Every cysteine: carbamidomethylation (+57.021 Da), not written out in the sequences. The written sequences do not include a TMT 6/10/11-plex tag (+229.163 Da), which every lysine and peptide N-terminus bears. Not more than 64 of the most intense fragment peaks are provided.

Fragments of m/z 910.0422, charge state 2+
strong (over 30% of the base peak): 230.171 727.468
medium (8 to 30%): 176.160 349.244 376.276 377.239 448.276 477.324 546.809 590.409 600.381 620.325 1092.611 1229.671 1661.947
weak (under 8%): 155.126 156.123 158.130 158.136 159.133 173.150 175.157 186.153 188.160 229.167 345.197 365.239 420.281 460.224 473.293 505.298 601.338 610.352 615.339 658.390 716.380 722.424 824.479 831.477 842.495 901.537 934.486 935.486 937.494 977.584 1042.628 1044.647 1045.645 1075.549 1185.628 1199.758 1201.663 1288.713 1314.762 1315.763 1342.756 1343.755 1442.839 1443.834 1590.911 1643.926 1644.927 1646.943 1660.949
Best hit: FAGDKDHLTK
Est. probability: 99%
Could also be: none close
Modified residues: only the fixed ones
Calculated monoisotopic mass: 1818.0608 Da
Precursor error: +5.0 ppm
Matched intensity: 70%
Bond coverage: 9 of 9
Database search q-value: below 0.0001
Source protein: Protein S100-A10 (S100a10, P08207)
Residues: 19-28
Organism: Mus musculus
Observed mass: 1818.070 Da
Stretches of unproven order: none
Peak identities:
intact tag: 230.171
a1: 349.244
y1: 376.276
b1: 377.239
a2: 420.281
b2: 448.276
internal DK: 473.293
y2: 477.324
b3: 505.298
b6++: 546.809
y3: 590.409
y6++: 600.381
internal KDH: 610.352
b7++: 615.339
b4: 620.325
y4: 727.468
y5-H2O: 824.479
y5: 842.495
b5: 977.584
b6: 1092.611
y6: 1199.758
b7: 1229.671
a8: 1314.762
a8 13C: 1315.763
b8: 1342.756
b8 13C: 1343.755
y9: 1442.839
y9 13C: 1443.834

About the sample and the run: In terms of species, the sample is from Mus musculus. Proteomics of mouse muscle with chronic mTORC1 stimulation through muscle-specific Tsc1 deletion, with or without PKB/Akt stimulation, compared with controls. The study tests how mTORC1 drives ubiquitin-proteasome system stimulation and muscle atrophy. Sample conditions: material: skeletal muscle. Cleaved with trypsin. MS used: Q Exactive HF.